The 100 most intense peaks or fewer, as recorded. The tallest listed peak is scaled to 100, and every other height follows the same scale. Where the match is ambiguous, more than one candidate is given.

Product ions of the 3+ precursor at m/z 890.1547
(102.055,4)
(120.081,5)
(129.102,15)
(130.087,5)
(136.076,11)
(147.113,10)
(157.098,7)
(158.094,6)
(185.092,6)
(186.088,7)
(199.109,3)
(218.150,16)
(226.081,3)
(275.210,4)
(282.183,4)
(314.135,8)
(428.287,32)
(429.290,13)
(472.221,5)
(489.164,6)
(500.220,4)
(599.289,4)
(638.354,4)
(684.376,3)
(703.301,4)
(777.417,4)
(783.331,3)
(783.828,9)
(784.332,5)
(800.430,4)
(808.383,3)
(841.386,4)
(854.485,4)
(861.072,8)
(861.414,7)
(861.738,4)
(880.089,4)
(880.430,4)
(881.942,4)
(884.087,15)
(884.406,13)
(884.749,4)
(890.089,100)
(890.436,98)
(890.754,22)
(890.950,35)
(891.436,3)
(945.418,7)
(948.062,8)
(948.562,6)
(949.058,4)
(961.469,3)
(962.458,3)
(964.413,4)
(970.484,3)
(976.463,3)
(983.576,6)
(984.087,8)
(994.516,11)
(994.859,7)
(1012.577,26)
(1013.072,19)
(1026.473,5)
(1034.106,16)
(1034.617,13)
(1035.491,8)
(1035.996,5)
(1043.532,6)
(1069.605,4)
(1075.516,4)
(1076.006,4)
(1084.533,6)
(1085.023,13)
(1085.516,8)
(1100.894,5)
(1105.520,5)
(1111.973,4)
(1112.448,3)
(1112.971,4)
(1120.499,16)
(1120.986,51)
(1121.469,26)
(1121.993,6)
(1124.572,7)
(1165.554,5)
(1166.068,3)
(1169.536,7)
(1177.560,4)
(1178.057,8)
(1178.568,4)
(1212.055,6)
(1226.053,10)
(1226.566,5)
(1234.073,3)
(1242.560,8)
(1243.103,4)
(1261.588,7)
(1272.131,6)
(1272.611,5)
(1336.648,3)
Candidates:
#1 (-17.03)-QFDDITAGEFLHERLIELGLIKK (90%)
PTMs: cyclisation to pyroglutamate on the N-terminus
Elemental formula: C123H194N30O36
Monoisotopic mass: 2667.4272 Da
Mass error: +5.6 ppm
Matched intensity: 11%
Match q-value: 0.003
Protein: 2OG-Fe(II) oxygenase (Celly_2923, F0RC76)
Position in protein: 294-316
Taxon: Cellulophaga lytica
Measured neutral mass: 2667.442 Da
Order not shown by the fragments: Q1-D4, G8-G19
Fragment ions:
- y1, 147.113
- y2, 275.210
- y16^2, 948.062
- y17^2, 983.576
- y18^2, 1034.106
- b4, 489.164
- b6, 703.301
- b19^2, 1084.533
- y1-H2O, 129.102
- y1-NH3, 130.087
- immonium E, 102.055
- immonium F, 120.081
- y16^2 M+1, 948.562
- y16^2 M+2, 949.058
- y18^2 M+1, 1034.617

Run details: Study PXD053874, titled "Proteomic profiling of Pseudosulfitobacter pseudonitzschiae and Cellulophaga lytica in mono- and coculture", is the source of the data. Species listed for the study: Cellulophaga lytica and Pseudosulfitobacter pseudonitzschiae. Sample conditions: material: cells from agar colonies; medium: RMAR agar (1.2% agar). The proteins were cleaved with trypsin. MS instrument: Orbitrap Exploris 480 | fragmentation: HCD.